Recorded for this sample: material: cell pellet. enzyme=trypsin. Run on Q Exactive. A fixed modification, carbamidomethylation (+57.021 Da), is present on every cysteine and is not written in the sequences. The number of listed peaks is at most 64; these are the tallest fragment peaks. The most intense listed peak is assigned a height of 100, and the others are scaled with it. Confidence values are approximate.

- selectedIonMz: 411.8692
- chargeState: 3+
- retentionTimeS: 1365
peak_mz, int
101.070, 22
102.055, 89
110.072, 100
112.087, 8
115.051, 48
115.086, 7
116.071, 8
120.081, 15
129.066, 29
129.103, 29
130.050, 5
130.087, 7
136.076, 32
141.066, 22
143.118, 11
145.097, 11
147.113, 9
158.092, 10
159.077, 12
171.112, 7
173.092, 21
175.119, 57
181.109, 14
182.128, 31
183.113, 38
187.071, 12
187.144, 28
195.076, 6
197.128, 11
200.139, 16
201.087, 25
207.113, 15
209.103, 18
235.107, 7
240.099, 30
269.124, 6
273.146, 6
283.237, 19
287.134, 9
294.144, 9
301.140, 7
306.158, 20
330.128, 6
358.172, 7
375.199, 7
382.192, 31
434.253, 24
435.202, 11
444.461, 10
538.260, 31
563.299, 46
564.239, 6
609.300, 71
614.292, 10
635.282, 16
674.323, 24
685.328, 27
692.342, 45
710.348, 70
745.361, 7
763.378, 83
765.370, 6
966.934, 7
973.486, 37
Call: GGEQVAEEMRK [firm]
Modified residues: none | Formula: C49H84N16O19S | Theoretical neutral mass: 1232.5819 Da | Backbone bonds with an ion: 6 of 10 | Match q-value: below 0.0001 | Observed mass: 1232.586 Da | Residues the ladder does not order: E3-V5, M9-R10
Assigned peaks: y1 +K = 147.113; y3 +MR = 434.253; y4 +E = 563.299; y5 +E = 692.342; y6 +A = 763.378; y6(2+) = 382.192; b2 +GG = 115.051; y1-18 = 129.103; y1-17 = 130.087; y4-18(2+) = 273.146; y5-18 = 674.323; y6-18 = 745.361; y8-17 = 973.486; AEE internal = 330.128; Q immonium = 101.070; E immonium = 102.055; R-17 immonium = 112.087
Further peaks fit a co-eluting peptide: ITAYAER (2+), giving y1 = 175.119; y3 = 375.199; y4 = 538.260; y5 = 609.300; y6 = 710.348